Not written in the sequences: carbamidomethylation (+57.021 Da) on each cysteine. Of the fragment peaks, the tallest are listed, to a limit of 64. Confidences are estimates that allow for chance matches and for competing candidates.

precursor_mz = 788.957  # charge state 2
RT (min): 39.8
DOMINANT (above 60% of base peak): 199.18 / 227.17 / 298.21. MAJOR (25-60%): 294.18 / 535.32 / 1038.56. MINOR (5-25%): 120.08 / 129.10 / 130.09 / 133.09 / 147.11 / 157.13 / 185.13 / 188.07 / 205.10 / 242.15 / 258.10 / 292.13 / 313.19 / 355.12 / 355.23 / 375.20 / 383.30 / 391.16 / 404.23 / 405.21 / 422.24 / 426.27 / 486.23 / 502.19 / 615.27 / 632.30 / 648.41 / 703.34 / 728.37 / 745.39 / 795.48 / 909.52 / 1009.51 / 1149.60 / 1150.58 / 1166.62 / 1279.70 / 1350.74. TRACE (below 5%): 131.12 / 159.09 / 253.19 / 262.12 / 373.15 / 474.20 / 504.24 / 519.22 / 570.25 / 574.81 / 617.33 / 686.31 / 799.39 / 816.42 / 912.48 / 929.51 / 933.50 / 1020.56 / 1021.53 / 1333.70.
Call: ILALQENFLLQFK
ID confidence: firm, 99%
Chemical formula: C76H121N17O19 | Explained intensity: 80% | Cleavages seen: 11 of 12 | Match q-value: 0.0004 | Order taken from the database: none
Labelled peaks: 120.08 -> immonium F; 129.10 -> y1-H2O; 130.09 -> y1-NH3; 147.11 -> y1; 157.13 -> int(LA-CO); 185.13 -> int(LA); 199.18 -> a2; 227.17 -> b2; 242.15 -> int(LQ); 262.12 -> int(NF); 294.18 -> y2; 298.21 -> b3; 313.19 -> int(ALQ); 355.23 -> int(LLQ); 373.15 -> int(ENF-H2O); 375.20 -> int(NFL); 391.16 -> int(ENF); 404.23 -> y3-H2O; 405.21 -> y3-NH3; 422.24 -> y3; 426.27 -> int(LALQ); 504.24 -> int(ENFL); 519.22 -> int(QENF); 535.32 -> y4; 574.81 -> y9-H2O^2; 648.41 -> y5; 795.48 -> y6; 909.52 -> y7; 912.48 -> b8-NH3; 929.51 -> b8; 1021.53 -> y8-NH3; 1038.56 -> y8; 1149.60 -> y9-NH3; 1166.62 -> y9; 1279.70 -> y10; 1333.70 -> y11-NH3; 1350.74 -> y11

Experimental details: For digestion, trypsin was used. Acquisition: HCD on Q Exactive HF.